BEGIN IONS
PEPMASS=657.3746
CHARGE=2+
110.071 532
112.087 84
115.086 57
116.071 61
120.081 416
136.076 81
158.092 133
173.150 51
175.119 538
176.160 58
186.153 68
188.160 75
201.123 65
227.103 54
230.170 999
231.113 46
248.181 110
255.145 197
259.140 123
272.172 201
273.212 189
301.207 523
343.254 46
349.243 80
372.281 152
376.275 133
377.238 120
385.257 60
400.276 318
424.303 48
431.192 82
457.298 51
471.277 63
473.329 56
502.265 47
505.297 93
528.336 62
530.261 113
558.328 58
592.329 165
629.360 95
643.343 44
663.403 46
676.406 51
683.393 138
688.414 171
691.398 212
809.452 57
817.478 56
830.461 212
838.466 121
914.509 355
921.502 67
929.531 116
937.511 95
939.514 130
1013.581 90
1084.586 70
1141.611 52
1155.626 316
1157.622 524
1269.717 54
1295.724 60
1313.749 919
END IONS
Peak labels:
- 112.087: imm R-NH3
- 120.081: imm F
- 158.092: y1-NH3
- 175.119: y1
- 230.170: intact tag
- 259.140: y2-NH3
- 349.243: a1
- 377.238: b1
- 505.297: b2
- 592.329: b3
- 663.403: a4
- 691.398: b4
- 809.452: y7
- 838.466: b5
- 921.502: b6-H2O
- 937.511: y8
- 939.514: b6
- 1313.749: parent
Suggested sequence: [TMT6plex]-FQSVFTVTR
ID confidence: 99%
Calculated mass: 1312.7342 Da; Mass error: +0.3 ppm; Share of listed intensity explained: 42%; Bond coverage: 7 of 8; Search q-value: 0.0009; Protein match: Complement C1q subcomponent subunit C (C1QC, P02747); Protein's organism: Homo sapiens; Residues whose order the peaks leave open: V7-T8

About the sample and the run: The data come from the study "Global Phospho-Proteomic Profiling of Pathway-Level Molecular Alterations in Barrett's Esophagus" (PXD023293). Biological source: Homo sapiens. Sample details: material: esophageal biopsy; multiplexed: Barrett's esophagus, paired adjacent normal and non-Barrett's control biopsies. The proteins were cleaved with trypsin. Spectrometer: Q Exactive HF-X. Note that fragments of known charge are reported as if singly charged.